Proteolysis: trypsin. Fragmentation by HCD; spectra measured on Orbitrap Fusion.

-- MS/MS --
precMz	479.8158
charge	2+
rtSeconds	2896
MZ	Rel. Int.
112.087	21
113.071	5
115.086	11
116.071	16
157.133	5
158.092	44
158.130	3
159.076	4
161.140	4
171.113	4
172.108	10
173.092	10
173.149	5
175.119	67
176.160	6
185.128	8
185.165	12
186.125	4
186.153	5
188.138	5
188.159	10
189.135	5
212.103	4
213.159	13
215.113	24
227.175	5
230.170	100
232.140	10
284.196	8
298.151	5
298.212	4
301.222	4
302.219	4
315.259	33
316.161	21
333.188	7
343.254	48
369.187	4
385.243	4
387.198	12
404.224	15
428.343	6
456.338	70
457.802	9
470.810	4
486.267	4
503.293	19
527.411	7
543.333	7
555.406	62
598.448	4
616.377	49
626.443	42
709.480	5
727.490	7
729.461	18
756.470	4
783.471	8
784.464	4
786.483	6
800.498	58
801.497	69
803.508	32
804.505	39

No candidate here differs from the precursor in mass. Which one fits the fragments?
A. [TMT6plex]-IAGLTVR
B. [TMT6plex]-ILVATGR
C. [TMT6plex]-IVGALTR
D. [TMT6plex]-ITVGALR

Result: B, [TMT6plex]-ILVATGR. Count the b and y ions that match: 3 for A, 11 for B, 3 for C and 3 for D.

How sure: firm
Fragment ions: 175.12 y1; 232.14 y2; 333.19 y3; 404.22 y4; 503.29 y5; 616.38 y6; 343.25 b1; 456.34 b2; 555.41 b3; 626.44 b4; 727.49 b5; 158.09 y1-NH3; 215.11 y2-NH3; 316.16 y3-NH3; 387.20 y4-NH3; 486.27 y5-NH3; 709.48 b5-H2O; 315.26 a1; 428.34 a2; 527.41 a3; 598.45 a4; 470.81 prec-H2O++; 159.08 TG internal; 171.11 VA internal; 173.09 AT internal; 185.17 LV-CO internal; 213.16 LV internal; 284.20 LVA internal; 385.24 LVAT internal; 112.09 imm. R-NH3; 230.17 intact tag